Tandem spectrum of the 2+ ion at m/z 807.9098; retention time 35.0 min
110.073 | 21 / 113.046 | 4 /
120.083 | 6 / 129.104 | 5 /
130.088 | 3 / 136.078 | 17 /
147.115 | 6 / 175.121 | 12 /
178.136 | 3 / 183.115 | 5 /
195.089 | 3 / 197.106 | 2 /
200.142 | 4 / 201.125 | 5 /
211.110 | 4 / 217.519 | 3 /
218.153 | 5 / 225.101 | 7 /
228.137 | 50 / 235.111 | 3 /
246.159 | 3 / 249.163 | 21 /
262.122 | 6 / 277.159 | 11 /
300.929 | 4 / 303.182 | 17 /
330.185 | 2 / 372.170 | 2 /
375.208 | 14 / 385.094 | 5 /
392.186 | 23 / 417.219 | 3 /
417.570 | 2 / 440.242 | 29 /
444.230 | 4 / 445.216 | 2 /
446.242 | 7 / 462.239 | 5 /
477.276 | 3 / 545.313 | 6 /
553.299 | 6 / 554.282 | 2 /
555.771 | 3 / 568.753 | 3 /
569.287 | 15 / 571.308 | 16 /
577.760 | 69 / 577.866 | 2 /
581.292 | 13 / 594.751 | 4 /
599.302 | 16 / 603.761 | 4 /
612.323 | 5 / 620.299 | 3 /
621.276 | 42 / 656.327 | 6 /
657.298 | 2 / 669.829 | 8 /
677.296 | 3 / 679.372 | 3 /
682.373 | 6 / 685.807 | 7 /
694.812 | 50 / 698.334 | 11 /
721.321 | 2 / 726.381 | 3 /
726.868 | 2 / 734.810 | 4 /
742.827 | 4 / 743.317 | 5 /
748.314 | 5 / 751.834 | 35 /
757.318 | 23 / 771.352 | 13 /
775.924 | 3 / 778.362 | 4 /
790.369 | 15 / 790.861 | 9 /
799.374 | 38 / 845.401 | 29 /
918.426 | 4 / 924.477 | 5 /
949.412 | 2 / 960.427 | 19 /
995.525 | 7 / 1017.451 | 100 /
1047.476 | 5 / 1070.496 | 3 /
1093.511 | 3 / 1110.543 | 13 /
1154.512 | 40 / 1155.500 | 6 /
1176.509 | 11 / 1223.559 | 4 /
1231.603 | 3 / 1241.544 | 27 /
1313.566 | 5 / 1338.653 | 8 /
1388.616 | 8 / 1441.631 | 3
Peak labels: 147.115 y1 +K; 218.153 y2 +A; 446.242 y4 +NN; 545.313 y5 +V; 682.373 y6 +H; 924.477 y8 +NQ; 995.525 y9 +A; 1110.543 y10 +D; 555.771 y10++; 612.323 y11++ +I; 1338.653 y12 +D; 669.829 y12++; 726.381 y13++ +L; 277.159 b2 +YL; 392.186 b3 +D; 620.299 b5 +ID; 1070.496 b9; 129.104 y1-H2O; 130.088 y1-NH3; 200.142 y2-H2O; 201.125 y2-NH3; 1093.511 y10-NH3; 249.163 a2; 110.073 immonium H; 136.078 immonium Y
Rank 1: YLDIDANQHVNNAK [confident, 99%]
Elemental formula: C69H107N21O24; Intensity explained: 18%; Cleavages seen: 11 of 13; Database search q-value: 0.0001; Source protein: Thioesterase (RAK27_02505, A0AAW9JLU3); Protein positions: 163-176; Organism: Carnobacterium maltaromaticum; Observed mass: 1613.805 Da; Residues the ladder does not order: N7-Q8
Apparently also in the isolation window: LNFSHGDFEEHGAR/2 at m/z 808.38, with 175.121 y1; 228.137 b2; 246.159 y2; 303.182 y3; 375.208 b3; 440.242 y4; 462.239 b4; 569.287 y5; 599.302 b5; 656.327 b6; 698.334 y6; 771.352 b7; 845.401 y7; 918.426 b8; 960.427 y8; 1017.451 y9; 1154.512 y10; 1176.509 b10; 1241.544 y11; 1313.566 b11; 1388.616 y12; 1441.631 b13

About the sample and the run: Conditions of this sample: material: bacterial cells; medium: meat simulation medium; time: exponential growth phase. The protease used was trypsin. The measurements used Q Exactive HF-X as the mass spectrometer and HCD for fragmentation.